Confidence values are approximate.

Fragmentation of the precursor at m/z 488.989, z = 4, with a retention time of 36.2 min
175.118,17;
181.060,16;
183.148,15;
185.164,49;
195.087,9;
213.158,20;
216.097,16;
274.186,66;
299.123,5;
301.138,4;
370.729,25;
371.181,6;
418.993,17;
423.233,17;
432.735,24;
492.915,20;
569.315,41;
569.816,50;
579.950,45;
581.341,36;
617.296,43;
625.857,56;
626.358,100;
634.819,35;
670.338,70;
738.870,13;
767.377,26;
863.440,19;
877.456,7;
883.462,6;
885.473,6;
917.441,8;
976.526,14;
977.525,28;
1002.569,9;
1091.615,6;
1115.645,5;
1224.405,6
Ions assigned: 175.118 = y1 +R, 423.233 = y3 +TF, 432.735 = y7++, 634.819 = y11++, 670.338 = y12++ +A, 738.870 = y13++ +H, 492.915 = y13+++, 767.377 = y14++ +G, 579.950 = y16+++ +GF, 216.097 = b2 +SQ, 299.123 = b6-NH3++
Putative peptide: SQGFGHAAFADRLGDTFR
Reliability: 90%
Next best: n/a
Formula: C86H125N27O26
Matched intensity: 30%
Source protein: Fatty-acid-CoA ligase FadD6 (fadD6, I7GER0)
Location: 441-458
Protein's organism: Mycolicibacterium smegmatis

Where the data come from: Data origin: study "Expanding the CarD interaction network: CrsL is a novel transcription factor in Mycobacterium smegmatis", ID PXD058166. Source organism: Mycolicibacterium smegmatis. Sample conditions: material: cells; genotype: CarD-FLAG; treatment: anhydrotetracycline induction; dose: 1 ng/mL anhydrotetracycline; time: stationary phase (24 h); medium: Middlebrook 7H9 with 0.2% glycerol and 0.05% Tween 80; extract: anti-FLAG immunoprecipitation eluate. Digestion enzyme: trypsin. Instrument: Orbitrap Fusion Lumos (fragmentation by HCD).